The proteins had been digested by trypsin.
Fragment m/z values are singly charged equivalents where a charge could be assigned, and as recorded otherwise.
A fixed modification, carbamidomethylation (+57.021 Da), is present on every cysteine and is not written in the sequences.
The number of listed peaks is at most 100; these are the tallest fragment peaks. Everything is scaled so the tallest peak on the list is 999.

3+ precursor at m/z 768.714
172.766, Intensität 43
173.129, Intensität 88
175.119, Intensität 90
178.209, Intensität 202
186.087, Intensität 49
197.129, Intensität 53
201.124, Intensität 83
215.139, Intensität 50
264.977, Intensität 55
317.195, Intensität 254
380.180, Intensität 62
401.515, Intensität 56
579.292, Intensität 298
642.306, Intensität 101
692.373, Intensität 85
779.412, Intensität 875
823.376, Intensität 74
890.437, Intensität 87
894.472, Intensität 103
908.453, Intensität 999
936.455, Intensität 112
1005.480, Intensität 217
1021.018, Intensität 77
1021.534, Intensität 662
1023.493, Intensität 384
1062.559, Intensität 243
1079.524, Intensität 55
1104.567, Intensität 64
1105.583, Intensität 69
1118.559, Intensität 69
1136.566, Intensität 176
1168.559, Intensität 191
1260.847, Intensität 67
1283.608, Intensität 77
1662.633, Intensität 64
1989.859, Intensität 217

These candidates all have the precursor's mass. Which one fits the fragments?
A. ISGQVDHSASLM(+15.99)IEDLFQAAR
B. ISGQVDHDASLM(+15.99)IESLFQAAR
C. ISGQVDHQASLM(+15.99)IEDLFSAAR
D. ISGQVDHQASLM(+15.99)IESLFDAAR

The peptide is ISGQVDHQASLM(+15.99)IESLFDAAR (D).

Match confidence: near certain
Labelled peaks:
* 173.129 = a2
* 175.119 = y1
* 186.087 = int GQ
* 201.124 = b2
* 317.195 = y3
* 579.292 = y5
* 642.306 = b12^2
* 692.373 = y6
* 779.412 = y7
* 890.437 = y8-18
* 908.453 = y8
* 936.455 = b9
* 1005.480 = b10-18
* 1021.534 = y9
* 1023.493 = b10
* 1104.567 = y10-64
* 1118.559 = b11-18
* 1136.566 = b11
* 1168.559 = y10
* 1283.608 = b12